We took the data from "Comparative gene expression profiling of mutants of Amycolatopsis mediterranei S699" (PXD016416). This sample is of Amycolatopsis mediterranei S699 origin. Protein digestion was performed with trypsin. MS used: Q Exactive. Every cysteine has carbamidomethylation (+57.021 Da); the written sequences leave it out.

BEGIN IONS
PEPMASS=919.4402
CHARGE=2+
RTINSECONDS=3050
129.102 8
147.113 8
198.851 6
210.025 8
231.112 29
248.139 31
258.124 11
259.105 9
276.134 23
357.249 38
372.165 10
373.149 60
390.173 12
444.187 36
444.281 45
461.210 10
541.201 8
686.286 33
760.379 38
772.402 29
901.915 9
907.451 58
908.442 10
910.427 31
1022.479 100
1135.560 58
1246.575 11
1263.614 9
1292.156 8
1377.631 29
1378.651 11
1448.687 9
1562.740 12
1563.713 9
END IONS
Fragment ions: y10 = 1022.479, b3-NH3 = 373.149, y9 = 907.451, y11 = 1135.560, y4 = 444.281, y8 = 760.379, y3 = 357.249, b4-NH3 = 444.187, b6-NH3 = 686.286, a2 = 248.139, parent-H2O^2 = 910.427, b2 = 276.134, b3 = 390.173, y15 = 1562.740, b2-H2O = 258.124, b4 = 461.210, b3-H2O = 372.165, b2-NH3 = 259.105, y14 = 1448.687, y12 = 1263.614, y1-H2O = 129.102, y1 = 147.113
Hits:
  QFNANQIDFGGSDSPIK | very strong, 99%
Mods: none
Monoisotopic mass: 1836.8642 Da
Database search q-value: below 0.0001
Residues whose order the peaks leave open: Q1-F2, G10-D13, P15-I16